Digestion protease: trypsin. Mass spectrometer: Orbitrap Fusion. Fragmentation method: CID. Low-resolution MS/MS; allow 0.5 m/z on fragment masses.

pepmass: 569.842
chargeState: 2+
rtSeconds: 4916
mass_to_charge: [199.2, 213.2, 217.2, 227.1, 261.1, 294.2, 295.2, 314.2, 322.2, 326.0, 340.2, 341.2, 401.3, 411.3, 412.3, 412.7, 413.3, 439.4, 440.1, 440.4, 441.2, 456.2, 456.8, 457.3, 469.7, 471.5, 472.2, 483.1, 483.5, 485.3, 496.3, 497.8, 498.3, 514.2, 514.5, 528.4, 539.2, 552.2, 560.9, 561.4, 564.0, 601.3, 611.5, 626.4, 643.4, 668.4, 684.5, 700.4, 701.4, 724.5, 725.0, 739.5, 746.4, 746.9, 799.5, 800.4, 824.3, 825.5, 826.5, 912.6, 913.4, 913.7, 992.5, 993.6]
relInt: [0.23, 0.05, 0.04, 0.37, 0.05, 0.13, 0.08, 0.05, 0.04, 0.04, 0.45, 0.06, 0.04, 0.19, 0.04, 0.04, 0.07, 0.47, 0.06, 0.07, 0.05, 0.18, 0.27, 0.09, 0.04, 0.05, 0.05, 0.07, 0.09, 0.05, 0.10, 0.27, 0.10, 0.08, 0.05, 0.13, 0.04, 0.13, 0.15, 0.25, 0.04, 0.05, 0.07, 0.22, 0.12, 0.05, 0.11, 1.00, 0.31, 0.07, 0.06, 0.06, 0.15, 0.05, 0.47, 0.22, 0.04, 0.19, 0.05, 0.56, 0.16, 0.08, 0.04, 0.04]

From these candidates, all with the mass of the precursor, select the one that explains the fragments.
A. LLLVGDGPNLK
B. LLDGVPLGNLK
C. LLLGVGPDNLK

A, which is LLLVGDGPNLK. The b and y ion matches total 15 for A, 5 for B and 9 for C.

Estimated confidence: 99%
Peak identities: 700.4 [y7], 912.6 [y9], 439.4 [b4], 799.5 [y8], 340.2 [b3], 227.1 [b2], 701.4 [y7 isotope], 456.8 [y9++], 199.2 [a2], 800.4 [y8 isotope], 411.3 [a4], 913.4 [y9 isotope], 560.9 [parent-H2O++], 528.4 [y5], 643.4 [y6], 496.3 [b5], 611.5 [b6], 668.4 [b7], 471.5 [y4], 992.5 [b10]